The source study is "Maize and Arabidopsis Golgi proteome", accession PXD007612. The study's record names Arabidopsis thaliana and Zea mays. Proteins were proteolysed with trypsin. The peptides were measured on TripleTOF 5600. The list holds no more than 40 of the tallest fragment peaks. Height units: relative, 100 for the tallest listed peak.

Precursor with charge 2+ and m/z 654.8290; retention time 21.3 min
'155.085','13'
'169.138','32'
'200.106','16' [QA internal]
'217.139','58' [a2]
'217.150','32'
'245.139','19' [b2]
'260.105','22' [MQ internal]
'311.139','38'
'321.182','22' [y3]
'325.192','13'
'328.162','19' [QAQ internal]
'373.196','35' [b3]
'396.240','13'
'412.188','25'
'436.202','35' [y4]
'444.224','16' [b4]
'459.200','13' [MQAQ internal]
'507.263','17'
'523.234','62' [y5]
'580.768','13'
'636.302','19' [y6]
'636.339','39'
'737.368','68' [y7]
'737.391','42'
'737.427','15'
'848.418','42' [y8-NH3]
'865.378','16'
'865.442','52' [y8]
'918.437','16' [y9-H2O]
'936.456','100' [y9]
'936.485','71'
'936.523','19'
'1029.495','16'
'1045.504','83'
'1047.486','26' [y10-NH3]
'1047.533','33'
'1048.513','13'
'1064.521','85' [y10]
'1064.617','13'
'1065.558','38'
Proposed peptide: IMQAQTLSDSSK
ID confidence: 99%
Lower-ranked matches: n/a
Calculated monoisotopic mass: 1307.6391 Da
Mass error: +3.3 ppm
Matched intensity: 55%
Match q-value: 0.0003
Measured neutral mass: 1307.643 Da
Residues whose order the peaks leave open: I1-M2, S10-K12